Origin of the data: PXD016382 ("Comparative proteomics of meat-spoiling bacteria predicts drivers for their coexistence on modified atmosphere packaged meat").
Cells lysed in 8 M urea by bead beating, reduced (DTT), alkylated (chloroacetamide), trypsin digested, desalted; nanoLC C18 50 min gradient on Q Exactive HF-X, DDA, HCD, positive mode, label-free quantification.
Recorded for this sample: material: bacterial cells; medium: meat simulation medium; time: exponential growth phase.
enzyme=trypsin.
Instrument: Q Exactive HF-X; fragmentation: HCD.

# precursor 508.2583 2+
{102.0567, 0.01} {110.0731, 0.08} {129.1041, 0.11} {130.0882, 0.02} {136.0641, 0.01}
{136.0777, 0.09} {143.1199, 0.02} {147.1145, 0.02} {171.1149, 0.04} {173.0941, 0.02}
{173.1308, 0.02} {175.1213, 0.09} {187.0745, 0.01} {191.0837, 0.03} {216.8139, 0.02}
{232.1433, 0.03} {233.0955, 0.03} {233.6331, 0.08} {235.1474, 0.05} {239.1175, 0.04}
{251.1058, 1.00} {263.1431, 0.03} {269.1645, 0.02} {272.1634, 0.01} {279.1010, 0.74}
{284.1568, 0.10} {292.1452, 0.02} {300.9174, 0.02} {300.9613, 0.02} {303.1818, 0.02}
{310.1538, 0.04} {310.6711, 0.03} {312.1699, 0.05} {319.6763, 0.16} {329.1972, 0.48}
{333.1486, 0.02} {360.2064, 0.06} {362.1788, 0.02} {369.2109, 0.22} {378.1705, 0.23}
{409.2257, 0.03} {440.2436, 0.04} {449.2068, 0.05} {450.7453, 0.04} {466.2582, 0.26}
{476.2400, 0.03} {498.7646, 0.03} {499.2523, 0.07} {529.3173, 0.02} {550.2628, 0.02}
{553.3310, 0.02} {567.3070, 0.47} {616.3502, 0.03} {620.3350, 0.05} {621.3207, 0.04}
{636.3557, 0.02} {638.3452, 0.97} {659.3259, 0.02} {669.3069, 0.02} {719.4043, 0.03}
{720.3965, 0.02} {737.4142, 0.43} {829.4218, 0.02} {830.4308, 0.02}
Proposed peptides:
* DYVATHPGR: high
Theoretical neutral mass: 1014.4883 Da | Error: +13.5 ppm | Bond coverage: 8 of 8 | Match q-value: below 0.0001
Assignments:
{102.0567, 0.01}[unknown] {110.0731, 0.08}[H immonium] {129.1041, 0.11}[unknown] {130.0882, 0.02}[unknown] {136.0641, 0.01}[unknown]
{136.0777, 0.09}[Y immonium] {143.1199, 0.02}[internal VA-CO] {147.1145, 0.02}[unknown] {171.1149, 0.04}[internal VA] {173.0941, 0.02}[internal AT]
{173.1308, 0.02}[unknown] {175.1213, 0.09}[y1] {187.0745, 0.01}[unknown] {191.0837, 0.03}[unknown] {216.8139, 0.02}[unknown]
{232.1433, 0.03}[y2] {233.0955, 0.03}[unknown] {233.6331, 0.08}[y4(2+)] {235.1474, 0.05}[internal YV-CO] {239.1175, 0.04}[internal TH]
{251.1058, 1.00}[a2] {263.1431, 0.03}[internal YV] {269.1645, 0.02}[unknown] {272.1634, 0.01}[internal VAT] {279.1010, 0.74}[b2]
{284.1568, 0.10}[y5(2+)] {292.1452, 0.02}[internal HPG] {300.9174, 0.02}[unknown] {300.9613, 0.02}[unknown] {303.1818, 0.02}[unknown]
{310.1538, 0.04}[internal ATH] {310.6711, 0.03}[y6-H2O(2+)] {312.1699, 0.05}[y3-NH3] {319.6763, 0.16}[y6(2+)] {329.1972, 0.48}[y3]
{333.1486, 0.02}[unknown] {360.2064, 0.06}[y7-H2O(2+)] {362.1788, 0.02}[unknown] {369.2109, 0.22}[y7(2+)] {378.1705, 0.23}[b3]
{409.2257, 0.03}[internal VATH] {440.2436, 0.04}[unknown] {449.2068, 0.05}[b4] {450.7453, 0.04}[y8(2+)] {466.2582, 0.26}[y4]
{476.2400, 0.03}[unknown] {498.7646, 0.03}[unknown] {499.2523, 0.07}[precursor-H2O(2+)] {529.3173, 0.02}[unknown] {550.2628, 0.02}[b5]
{553.3310, 0.02}[unknown] {567.3070, 0.47}[y5] {616.3502, 0.03}[unknown] {620.3350, 0.05}[y6-H2O] {621.3207, 0.04}[y6-NH3]
{636.3557, 0.02}[unknown] {638.3452, 0.97}[y6] {659.3259, 0.02}[unknown] {669.3069, 0.02}[b6-H2O] {719.4043, 0.03}[y7-H2O]
{720.3965, 0.02}[unknown] {737.4142, 0.43}[y7] {829.4218, 0.02}[unknown] {830.4308, 0.02}[unknown]